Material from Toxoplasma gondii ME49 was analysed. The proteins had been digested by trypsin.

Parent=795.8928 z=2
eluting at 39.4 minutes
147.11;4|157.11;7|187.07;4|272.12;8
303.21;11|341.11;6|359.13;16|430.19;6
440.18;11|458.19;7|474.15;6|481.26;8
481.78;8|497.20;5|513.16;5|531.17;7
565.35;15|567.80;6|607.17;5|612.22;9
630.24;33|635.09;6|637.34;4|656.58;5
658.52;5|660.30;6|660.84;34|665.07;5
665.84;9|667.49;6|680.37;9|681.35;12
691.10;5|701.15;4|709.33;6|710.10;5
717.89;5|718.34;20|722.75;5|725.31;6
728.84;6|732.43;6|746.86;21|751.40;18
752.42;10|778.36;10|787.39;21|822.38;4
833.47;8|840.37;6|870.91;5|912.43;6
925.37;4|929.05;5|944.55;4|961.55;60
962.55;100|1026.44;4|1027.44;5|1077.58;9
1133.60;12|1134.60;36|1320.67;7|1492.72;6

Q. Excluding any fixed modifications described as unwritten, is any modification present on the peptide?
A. Modifications to report: none.

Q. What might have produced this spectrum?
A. VGDGEGDPLADYVRK (prob. 99%)

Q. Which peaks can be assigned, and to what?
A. 272.12 = b3; 303.21 = y2; 430.19 = a5; 440.18 = b5-H2O; 458.19 = b5; 497.20 = b6-H2O; 565.35 = y4; 612.22 = b7-H2O; 630.24 = b7; 680.37 = y5; 709.33 = y13-NH3++; 751.40 = y6; 840.37 = b9; 961.55 = y8; 1026.44 = b11; 1027.44 = b11 M+1; 1133.60 = y10

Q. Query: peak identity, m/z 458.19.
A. m/z 458.19 is b5: the first 5 residues (VGDGE), charge 1+.